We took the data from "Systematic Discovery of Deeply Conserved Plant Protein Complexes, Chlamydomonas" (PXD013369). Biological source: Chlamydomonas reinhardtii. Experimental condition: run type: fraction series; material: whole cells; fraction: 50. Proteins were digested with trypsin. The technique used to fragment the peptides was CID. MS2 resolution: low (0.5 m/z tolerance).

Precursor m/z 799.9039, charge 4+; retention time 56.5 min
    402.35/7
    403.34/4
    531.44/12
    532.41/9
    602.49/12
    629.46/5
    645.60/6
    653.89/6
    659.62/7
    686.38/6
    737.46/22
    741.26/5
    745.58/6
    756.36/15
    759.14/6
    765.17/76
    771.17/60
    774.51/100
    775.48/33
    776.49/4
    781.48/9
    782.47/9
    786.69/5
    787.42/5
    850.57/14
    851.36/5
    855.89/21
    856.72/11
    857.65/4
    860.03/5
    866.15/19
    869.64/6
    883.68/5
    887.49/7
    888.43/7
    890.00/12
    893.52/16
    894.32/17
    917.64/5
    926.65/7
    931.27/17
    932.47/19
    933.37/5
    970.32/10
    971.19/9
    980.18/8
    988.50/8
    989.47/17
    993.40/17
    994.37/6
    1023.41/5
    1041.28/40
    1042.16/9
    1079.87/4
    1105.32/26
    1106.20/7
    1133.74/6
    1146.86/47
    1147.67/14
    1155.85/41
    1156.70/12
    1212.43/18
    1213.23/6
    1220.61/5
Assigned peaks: 774.51 -> y8+, 771.17 -> b21+++, 1146.86 -> b21-H2O++, 1155.85 -> b21++, 1041.28 -> b19++, 775.48 -> y8+ 13C, 1105.32 -> b20++, 737.46 -> b20+++, 866.15 -> b24+++, 1212.43 -> b22++, 989.47 -> y19++ or b28+++, 602.49 -> y6+, 531.44 -> y5+, 988.50 -> y10+, 887.49 -> y9+, 402.35 -> y4+, 869.64 -> y9-H2O+, 1133.74 -> b10+, 1220.61 -> b11+, 629.46 -> b6+
Best hit: SKGWGIVEFESPEEALHAIQTLN(+0.98)GAELGGR
Posterior probability: 95%
Also possible: none
Molecular formula: C141H218N38O47; Calculated monoisotopic mass: 3195.5837 Da; Mass error: +0.9 ppm; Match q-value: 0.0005; From protein: Gbp1p (GBP1, Q39568); Residues the ladder does not order: S1-I6, V7-E10, P12-I19, N23-G24, L27-R30